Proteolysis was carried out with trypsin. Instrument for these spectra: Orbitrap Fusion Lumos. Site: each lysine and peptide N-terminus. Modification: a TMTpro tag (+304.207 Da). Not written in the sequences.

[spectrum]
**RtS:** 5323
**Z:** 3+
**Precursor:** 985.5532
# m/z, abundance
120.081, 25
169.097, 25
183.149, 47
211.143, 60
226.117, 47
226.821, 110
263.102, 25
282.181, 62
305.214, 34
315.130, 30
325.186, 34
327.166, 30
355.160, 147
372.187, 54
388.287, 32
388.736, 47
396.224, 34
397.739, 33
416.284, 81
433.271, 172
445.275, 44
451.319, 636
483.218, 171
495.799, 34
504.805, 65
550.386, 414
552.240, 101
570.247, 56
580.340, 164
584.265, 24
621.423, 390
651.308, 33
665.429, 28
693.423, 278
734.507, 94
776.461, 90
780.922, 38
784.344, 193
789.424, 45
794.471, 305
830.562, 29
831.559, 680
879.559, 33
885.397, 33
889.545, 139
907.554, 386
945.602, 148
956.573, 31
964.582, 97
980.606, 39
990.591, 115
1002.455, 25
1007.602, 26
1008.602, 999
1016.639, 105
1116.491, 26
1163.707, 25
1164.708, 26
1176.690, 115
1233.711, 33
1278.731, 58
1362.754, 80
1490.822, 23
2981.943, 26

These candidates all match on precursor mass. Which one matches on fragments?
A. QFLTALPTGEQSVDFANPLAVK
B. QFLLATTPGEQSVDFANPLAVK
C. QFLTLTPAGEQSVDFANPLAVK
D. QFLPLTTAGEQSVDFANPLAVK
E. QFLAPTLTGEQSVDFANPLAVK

The answer is C.

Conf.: secure
Peak annotations: {"120.081": "immonium F", "169.097": "PA internal", "183.149": "PL-CO internal", "211.143": "PL internal", "226.117": "PAG internal", "263.102": "DF internal", "282.181": "PLA internal", "305.214": "cleaved tag", "315.130": "GEQ internal", "325.186": "NPL internal", "327.166": "TPAG internal", "355.160": "PAGE internal", "396.224": "ANPL internal", "416.284": "y5++", "433.271": "b1", "451.319": "y1", "483.218": "PAGEQ internal", "550.386": "y2", "570.247": "PAGEQS internal", "580.340": "b2", "621.423": "y3", "665.429": "a3", "693.423": "b3", "734.507": "y4", "776.461": "b4-H2O", "794.471": "b4", "831.559": "y5", "879.559": "a5", "889.545": "b5-H2O", "907.554": "b5", "945.602": "y6", "980.606": "a6", "990.591": "b6-H2O", "1008.602": "b6", "1016.639": "y7", "1163.707": "y8", "1164.708": "y8 M+1", "1176.690": "b8", "1233.711": "b9", "1278.731": "y9", "1362.754": "b10", "1490.822": "b11"}